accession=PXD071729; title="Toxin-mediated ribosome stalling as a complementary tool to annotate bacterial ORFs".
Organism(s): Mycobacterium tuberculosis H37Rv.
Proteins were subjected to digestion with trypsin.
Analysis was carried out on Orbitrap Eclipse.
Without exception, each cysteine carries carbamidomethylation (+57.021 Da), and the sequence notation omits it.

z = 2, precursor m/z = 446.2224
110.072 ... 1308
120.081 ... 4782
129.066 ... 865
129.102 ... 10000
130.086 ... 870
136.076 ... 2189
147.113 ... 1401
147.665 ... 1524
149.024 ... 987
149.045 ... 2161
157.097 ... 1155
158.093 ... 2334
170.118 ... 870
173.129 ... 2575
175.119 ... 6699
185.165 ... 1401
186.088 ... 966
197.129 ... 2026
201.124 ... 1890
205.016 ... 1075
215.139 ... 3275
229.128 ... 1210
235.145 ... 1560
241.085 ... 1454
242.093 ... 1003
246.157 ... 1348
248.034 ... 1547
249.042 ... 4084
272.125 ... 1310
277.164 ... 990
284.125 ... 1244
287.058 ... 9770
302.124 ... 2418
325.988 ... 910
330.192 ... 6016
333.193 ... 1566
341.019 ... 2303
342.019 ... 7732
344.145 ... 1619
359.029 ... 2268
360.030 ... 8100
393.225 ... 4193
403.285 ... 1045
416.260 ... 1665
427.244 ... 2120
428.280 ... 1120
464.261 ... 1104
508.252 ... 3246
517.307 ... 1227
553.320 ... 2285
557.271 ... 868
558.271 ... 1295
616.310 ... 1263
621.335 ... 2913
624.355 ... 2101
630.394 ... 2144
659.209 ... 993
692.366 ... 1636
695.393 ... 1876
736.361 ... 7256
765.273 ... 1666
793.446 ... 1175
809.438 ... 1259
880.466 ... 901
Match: AGFPADWK
Certainty: probable
Formula: C43H58N10O11
Calculated mass: 890.4287 Da
Precursor error: +1.8 ppm
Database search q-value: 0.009
Observed mass: 890.430 Da
Residues whose order the peaks leave open: A1-G2, P4-D6
Peak identities:
147.113 y1 +K
333.193 y2 +W
616.310 y5 +PAD
129.066 b2 +AG
129.102 y1-H2O
130.086 y1-NH3
120.081 imm(F)
Probably co-isolated: GVDLDFAR (2+, m/z 446.73): b2 157.097, y1 175.119, y2 246.157, b3 272.125, y3 393.225, y4 508.252, y5 621.335, y6 736.361